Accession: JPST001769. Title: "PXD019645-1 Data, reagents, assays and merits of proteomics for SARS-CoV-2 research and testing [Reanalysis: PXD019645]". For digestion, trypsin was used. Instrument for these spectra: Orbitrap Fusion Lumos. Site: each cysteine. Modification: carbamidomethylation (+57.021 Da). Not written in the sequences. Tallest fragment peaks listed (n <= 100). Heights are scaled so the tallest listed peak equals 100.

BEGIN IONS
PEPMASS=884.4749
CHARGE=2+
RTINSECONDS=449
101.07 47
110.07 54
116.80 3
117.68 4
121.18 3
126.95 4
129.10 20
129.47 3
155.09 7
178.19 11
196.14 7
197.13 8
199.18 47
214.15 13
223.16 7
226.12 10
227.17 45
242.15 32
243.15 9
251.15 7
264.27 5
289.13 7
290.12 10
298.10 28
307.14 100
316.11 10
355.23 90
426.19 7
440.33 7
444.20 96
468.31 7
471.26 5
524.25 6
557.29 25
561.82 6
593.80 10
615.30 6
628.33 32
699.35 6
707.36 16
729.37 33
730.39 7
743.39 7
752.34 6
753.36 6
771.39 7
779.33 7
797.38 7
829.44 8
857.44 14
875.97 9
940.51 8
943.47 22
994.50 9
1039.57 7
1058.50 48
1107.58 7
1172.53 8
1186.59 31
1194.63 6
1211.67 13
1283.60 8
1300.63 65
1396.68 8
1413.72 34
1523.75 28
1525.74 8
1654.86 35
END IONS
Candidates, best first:
- ILQINKDDVTALHCK - 0.99
Intensity explained: 84%
Bonds covered: 13 of 14
Precursor neutral mass: 1766.935 Da
Peaks accounted for:
Q immonium: 101.07
H immonium: 110.07
y1-H2O+: 129.10
a2+: 199.18
internal-LQ-CO: 214.15
internal-LH-CO: 223.16
b2+: 227.17
internal-LQ: 242.15
internal-NK: 243.15
internal-LH: 251.15
y2-H2O+: 289.13
y2-NH3+: 290.12
internal-HC: 298.10
y2+: 307.14
b3+: 355.23
y3-H2O+: 426.19
y3+: 444.20
b4+: 468.31
internal-INKD: 471.26
y4+: 557.29
y10++: 593.80
y5+: 628.33
y12++: 707.36
y6+: 729.37
y13++: 771.39
precursor-NH3++: 875.97
b8+: 940.51
y8+: 943.47
b9+: 1039.57
y9+: 1058.50
y10+: 1186.59
b11-NH3+: 1194.63
b11+: 1211.67
y11-NH3+: 1283.60
y11+: 1300.63
y12-NH3+: 1396.68
y12+: 1413.72
y13-H2O+: 1523.75
y14+: 1654.86